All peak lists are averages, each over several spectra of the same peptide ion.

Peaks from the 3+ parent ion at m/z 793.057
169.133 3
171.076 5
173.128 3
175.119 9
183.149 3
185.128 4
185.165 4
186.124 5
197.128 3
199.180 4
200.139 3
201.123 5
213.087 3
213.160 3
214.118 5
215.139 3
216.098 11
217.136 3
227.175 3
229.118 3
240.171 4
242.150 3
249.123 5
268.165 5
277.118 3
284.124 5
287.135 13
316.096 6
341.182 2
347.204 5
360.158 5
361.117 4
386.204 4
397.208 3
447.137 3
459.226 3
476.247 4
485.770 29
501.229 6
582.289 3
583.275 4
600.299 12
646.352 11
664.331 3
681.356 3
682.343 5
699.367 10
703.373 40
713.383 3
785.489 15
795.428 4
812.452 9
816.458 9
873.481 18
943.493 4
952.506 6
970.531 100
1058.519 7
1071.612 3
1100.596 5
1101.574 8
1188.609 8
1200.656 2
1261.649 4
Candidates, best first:
* TNAVDVVLMDMSMPGIGGLEATR (99%)
Molecular formula: C99H169N27O34S3 | Theoretical neutral mass: 2376.1487 Da | Intensity explained: 72% | Protein: Response regulator UvrY (uvrY, P0AED5) | Residues: 45-67 | Taxon: Escherichia coli | Residues the ladder does not order: T1-N2, G18-L19, A21-T22
Assigned peaks:
y1	175.12
internal-VL-CO	185.17
internal-VL	213.16
b2	216.10
internal-PGI	268.17
b3	287.14
y3	347.20
internal-LMD	360.16
b4	386.20
internal-VLMD	459.23
y4	476.25
y10++	485.77
b5	501.23
b6-H2O	582.29
b6-NH3	583.28
b6	600.30
y6	646.35
b7-H2O	681.36
b7-NH3	682.34
b7	699.37
y7	703.37
b8-NH3	795.43
b8	812.45
y8	816.46
y9	873.48
b9	943.49
y10	970.53
b10	1058.52
y11	1101.57
y12	1188.61

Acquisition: The sample is from Escherichia coli. Method used for fragmentation: HCD.